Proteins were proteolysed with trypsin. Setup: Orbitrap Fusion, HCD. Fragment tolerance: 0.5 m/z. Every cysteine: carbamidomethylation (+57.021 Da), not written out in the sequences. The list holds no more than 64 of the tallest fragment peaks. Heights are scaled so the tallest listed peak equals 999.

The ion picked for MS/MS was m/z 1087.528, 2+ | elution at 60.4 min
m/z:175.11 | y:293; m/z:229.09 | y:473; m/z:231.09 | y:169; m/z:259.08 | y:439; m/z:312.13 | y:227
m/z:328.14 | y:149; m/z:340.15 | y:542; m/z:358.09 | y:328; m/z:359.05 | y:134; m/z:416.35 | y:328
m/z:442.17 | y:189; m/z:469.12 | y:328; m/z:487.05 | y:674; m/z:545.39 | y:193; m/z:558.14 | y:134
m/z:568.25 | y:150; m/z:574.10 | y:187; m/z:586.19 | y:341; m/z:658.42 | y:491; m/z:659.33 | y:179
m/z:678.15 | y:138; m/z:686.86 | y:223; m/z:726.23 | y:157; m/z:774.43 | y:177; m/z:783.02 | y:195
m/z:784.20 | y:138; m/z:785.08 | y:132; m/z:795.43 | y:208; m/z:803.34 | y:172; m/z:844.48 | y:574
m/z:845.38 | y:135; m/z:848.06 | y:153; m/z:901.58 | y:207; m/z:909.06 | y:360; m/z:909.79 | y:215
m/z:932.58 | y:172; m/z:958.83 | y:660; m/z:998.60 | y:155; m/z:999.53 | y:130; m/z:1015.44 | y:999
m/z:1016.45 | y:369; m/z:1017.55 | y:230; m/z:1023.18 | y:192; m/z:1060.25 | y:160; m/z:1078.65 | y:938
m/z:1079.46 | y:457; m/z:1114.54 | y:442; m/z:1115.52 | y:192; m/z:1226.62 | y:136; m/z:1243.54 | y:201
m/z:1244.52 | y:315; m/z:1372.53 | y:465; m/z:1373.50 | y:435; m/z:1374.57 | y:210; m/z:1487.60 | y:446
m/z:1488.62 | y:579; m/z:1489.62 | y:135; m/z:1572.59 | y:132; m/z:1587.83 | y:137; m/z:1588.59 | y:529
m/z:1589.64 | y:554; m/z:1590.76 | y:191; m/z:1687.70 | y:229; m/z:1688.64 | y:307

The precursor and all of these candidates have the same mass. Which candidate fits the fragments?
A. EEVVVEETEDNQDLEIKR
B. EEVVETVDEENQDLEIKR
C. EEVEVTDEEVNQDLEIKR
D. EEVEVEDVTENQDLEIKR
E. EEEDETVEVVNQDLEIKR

Candidate C. Match counts for b and y ions: 12 for A, 15 for B, 23 for C, 16 for D and 12 for E.

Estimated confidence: 0.99
Annotation: 175.11 -> y1, 416.35 -> y3, 545.39 -> y4, 658.42 -> y5, 901.58 -> y7, 1015.44 -> y8, 1114.54 -> y9, 1243.54 -> y10, 1372.53 -> y11, 686.86 -> y11++, 1487.60 -> y12, 1588.59 -> y13, 1687.70 -> y14, 844.48 -> y14++, 909.06 -> y15++, 958.83 -> y16++, 1023.18 -> y17++, 259.08 -> b2, 358.09 -> b3, 487.05 -> b4, 586.19 -> b5, 1060.25 -> b9, 1226.62 -> y10-NH3, 340.15 -> b3-H2O, 469.12 -> b4-H2O, 568.25 -> b5-H2O, 231.09 -> a2, 774.43 -> a7, 558.14 -> a5 or y9++, 1078.65 -> parent-H2O++, 1016.45 -> y8 M+1, 1115.52 -> y9 M+1, 1373.50 -> y11 M+1, 1589.64 -> y13 M+1